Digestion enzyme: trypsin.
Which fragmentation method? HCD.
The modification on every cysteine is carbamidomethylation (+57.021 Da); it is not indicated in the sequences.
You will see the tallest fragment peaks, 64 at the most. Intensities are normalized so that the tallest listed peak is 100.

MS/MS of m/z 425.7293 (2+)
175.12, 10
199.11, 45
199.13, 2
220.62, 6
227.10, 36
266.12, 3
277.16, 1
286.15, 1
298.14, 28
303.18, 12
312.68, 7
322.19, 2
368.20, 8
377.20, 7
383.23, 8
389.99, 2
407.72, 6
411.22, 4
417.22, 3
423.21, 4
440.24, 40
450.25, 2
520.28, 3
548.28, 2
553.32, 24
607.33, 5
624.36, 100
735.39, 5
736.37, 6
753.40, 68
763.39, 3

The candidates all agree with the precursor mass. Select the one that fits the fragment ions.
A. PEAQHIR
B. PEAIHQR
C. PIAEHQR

B

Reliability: 99%
What each peak is: y(5) at 624.36, y(6) at 753.40, a(2) at 199.11, y(3) at 440.24, b(2) at 227.10, b(3) at 298.14, y(4) at 553.32, y(2) at 303.18, y(1) at 175.12, y(6)-18^2+ at 368.20, a(4) at 383.23, y(5)^2+ at 312.68, y(6)^2+ at 377.20, y(6)-17 at 736.37, y(5)-17 at 607.33, y(6)-18 at 735.39, b(4) at 411.22, y(3)-17 at 423.21, precursor-17^2+ at 417.22, a(5) at 520.28, int HQ at 266.12, b(5) at 548.28, int AIHQ at 450.25, int AIH at 322.19, y(2)-17 at 286.15, y(4)^2+ at 277.16